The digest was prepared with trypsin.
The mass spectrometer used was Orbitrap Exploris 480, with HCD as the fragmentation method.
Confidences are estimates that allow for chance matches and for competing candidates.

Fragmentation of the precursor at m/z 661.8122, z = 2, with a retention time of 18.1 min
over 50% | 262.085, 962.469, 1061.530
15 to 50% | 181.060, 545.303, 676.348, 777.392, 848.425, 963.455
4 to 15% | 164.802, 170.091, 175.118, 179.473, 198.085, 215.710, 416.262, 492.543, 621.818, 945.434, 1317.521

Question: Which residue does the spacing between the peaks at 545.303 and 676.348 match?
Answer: Here the gap is 131.045, a match for methionine (M) with its residue mass of 131.040.

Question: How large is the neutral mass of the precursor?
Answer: 1321.610 Da, where the mass equals 2 times (m/z − 1.00728).

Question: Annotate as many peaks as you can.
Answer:
| m/z | ion |
|---|---|
| 175.118 | y(1) |
| 416.262 | y(4) |
| 545.303 | y(5) |
| 676.348 | y(6) |
| 777.392 | y(7) |
| 848.425 | y(8) |
| 962.469 | y(9) |
| 1061.530 | y(10) |
| 262.085 | b(2) |
| 945.434 | y(9)-NH3 |
| 198.085 | b(2)-CH4SO |

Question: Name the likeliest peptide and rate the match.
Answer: NM(ox)VNATMEGLAR (99%)

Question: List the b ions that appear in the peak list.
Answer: b2.

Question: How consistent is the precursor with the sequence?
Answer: Calc. m/z 661.8132, error -1.5 ppm.

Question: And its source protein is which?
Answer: Small ribosomal subunit protein uS5 (rpsE, A0A4P9CAI4), residues 137 to 148.

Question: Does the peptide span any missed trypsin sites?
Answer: The peptide contains none.